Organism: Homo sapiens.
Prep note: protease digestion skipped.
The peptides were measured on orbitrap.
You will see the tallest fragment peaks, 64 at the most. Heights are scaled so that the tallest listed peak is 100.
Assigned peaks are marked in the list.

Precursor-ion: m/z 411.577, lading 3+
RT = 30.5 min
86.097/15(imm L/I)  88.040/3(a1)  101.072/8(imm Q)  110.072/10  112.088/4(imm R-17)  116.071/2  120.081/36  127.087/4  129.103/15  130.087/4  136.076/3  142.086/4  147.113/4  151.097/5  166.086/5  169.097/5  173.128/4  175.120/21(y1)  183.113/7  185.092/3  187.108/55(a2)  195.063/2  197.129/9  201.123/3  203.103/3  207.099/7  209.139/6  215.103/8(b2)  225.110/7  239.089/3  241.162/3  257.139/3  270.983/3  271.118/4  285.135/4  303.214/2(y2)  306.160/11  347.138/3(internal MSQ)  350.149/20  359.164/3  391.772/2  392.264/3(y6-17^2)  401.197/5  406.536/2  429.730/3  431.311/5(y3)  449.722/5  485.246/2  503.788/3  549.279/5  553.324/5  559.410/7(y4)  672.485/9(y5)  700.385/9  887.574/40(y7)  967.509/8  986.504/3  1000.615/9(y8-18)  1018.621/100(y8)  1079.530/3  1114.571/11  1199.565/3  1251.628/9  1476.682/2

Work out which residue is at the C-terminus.
It is arginine (R).

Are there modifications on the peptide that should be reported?
None to report.

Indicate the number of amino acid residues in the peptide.
10 residues long.

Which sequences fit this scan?
DVMSQLKKKR, 99%

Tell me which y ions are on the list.
y1, y2, y3, y4, y5, y7 and y8.

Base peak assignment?
m/z 1018.621 is assigned as y8, that is, the last 8 residues (MSQLKKKR), charge 1+.

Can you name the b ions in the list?
b2.